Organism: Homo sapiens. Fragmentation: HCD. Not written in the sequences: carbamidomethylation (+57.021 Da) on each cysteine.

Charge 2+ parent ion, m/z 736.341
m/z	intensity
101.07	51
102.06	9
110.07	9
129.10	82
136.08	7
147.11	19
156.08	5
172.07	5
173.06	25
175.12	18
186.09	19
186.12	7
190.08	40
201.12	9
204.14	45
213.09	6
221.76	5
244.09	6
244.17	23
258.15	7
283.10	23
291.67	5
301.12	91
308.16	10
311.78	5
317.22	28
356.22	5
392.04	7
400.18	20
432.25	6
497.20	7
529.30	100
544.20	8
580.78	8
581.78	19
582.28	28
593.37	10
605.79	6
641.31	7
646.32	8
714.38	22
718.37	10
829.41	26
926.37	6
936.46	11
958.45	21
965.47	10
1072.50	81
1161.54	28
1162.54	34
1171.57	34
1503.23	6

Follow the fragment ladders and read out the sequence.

The precursor m/z of 736.341 at charge 2+ translates to a neutral mass of 1470.667 Da.

Reading from the C-terminal end, the y series starts at water plus a proton (19.018):
y1 147.11: +128.09 = K
y2 204.14: +57.03 = G
y3 317.22: +113.08 = L/I
y4 432.25: +115.03 = D
y5 529.30: +97.05 = P
y7 714.38: +185.08 = a gap (could be A + N, or G + Q, in either order)
y8 829.41: +115.03 = D
y9 958.45: +129.04 = E
y10 1072.50: +114.05 = N
y11 1171.57: +99.07 = V
Delta mass, final y ion to intact peptide (MH+): 300.10 = a gap (could be H + Y, or N + W, in either order)

b series, read from the N-terminus, starting from a proton (1.007):
b2 173.06: +172.05 = a gap (could be D + G, in either order)
b3 301.12: +128.06 = Q
b4 400.18: +99.06 = V

Reading, N- to C-terminus: [gap 172.05]QVNED[gap 185.08]PDLGK (unresolved stretches are given as masses). L stands for leucine or isoleucine, which have the same mass.

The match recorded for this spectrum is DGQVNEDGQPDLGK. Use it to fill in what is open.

Gap 172.05 -> DG (172.048)
Gap 185.08 -> GQ (185.080)
Its calculated mass is 1470.659 Da, and the precursor gives 1470.667.

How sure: near certain
Matched peaks:
529.30 y5
301.12 b3
129.10 y1-18
1072.50 y10
101.07 Imm-Q
204.14 y2
1171.57 y11
317.22 y3
829.41 y8
173.06 b2
283.10 b3-18
714.38 y7
958.45 y9
400.18 b4
186.09 int. GQ
147.11 y1
102.06 Imm-E
497.20 b5-17
641.31 y12-18^2
186.12 y2-18
213.09 int. PD
432.25 y4
244.09 int. NE